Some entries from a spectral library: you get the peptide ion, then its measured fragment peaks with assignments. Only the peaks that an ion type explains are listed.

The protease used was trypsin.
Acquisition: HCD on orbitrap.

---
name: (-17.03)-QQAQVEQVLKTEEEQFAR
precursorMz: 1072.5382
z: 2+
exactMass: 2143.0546
mzs: [101.071, 112.087, 120.081, 175.119, 200.103, 200.139, 212.102, 228.135, 240.098, 258.109, 283.140, 294.106, 311.135, 328.162, 357.176, 393.222, 411.197, 422.167, 439.193, 510.268, 521.284, 538.260, 650.330, 667.308, 779.369, 795.401, 894.439, 908.409, 1009.457, 1120.531, 1137.554, 1250.637, 1349.703, 1460.740, 1477.770, 1589.784, 1606.808, 1688.863, 1705.871]
intensities: [315, 82, 155, 297, 419, 97, 105, 105, 693, 128, 73, 68, 789, 629, 319, 64, 136, 63, 999, 262, 193, 620, 133, 199, 151, 78, 70, 191, 749, 61, 645, 901, 520, 71, 380, 136, 544, 71, 189]
label: ["immonium Q", "immonium R-NH3", "immonium F", "y1", "internal QA", "internal QV-CO", "a2", "internal QV", "b2", "internal EQ", "a3", "b3-NH3", "b3", "internal QAQ", "internal QVE", "y3", "a4", "b4-NH3", "b4", "a5", "y4", "b5", "y5", "b6", "y6", "y13-NH3++", "b8", "y7", "y8", "y9-NH3", "y9", "y10", "y11", "y12-NH3", "y12", "y13-NH3", "y13", "y14-NH3", "y14"]
Estimated confidence: confident

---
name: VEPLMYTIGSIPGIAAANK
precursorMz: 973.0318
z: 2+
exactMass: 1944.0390
mzs: [102.055, 104.053, 129.102, 136.076, 147.113, 201.124, 229.119, 261.156, 268.165, 272.159, 326.170, 332.194, 339.203, 342.185, 403.231, 410.241, 439.256, 474.267, 481.277, 505.248, 570.297, 724.404, 741.427, 941.537, 998.566, 1111.644, 1212.703]
intensities: [65, 56, 226, 301, 131, 219, 317, 116, 135, 74, 157, 107, 200, 448, 157, 143, 100, 222, 104, 96, 56, 103, 999, 56, 247, 93, 100]
label: ["immonium E", "immonium M", "y1-H2O", "immonium Y", "y1", "a2", "b2", "y2", "internal IPG", "internal TIG", "b3", "y3", "internal PGIA", "internal PLM", "y4", "internal PGIAA", "b4", "y5", "internal PGIAAA", "internal PLMY", "b5", "y8-NH3", "y8", "y10", "y11", "y12", "y13"]
Estimated confidence: confident